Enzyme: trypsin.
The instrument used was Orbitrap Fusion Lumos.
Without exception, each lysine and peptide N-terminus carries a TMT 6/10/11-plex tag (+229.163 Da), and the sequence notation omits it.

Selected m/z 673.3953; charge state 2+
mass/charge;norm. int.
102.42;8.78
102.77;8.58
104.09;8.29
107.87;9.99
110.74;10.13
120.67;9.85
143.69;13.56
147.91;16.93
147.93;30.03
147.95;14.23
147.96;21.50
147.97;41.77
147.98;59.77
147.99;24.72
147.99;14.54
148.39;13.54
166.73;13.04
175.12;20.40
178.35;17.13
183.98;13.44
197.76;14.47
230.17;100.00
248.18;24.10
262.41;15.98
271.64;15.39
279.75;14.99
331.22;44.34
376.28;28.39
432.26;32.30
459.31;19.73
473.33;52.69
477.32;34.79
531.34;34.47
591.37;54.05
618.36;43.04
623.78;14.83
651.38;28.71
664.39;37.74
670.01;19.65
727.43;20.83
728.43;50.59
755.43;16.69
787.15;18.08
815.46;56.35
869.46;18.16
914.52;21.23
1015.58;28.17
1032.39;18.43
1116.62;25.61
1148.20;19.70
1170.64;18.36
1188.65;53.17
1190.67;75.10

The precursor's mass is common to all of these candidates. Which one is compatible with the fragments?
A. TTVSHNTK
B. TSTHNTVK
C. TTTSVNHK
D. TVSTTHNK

TTVSHNTK, listed as A. The counts of b and y ions that match are 13 for A, 3 for B, 5 for C and 5 for D.

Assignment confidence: confident
Assigned peaks:
230.17  intact tag
815.46  y(5)
591.37  y(3)
728.43  y(4)
331.22  b(1)
618.36  b(4)
664.39  p-H2O^2+
477.32  y(2)
531.34  b(3)
432.26  b(2)
376.28  y(1)
1015.58  y(7)
914.52  y(6)
727.43  a(5)
459.31  y(2)-H2O
869.46  b(6)
755.43  b(5)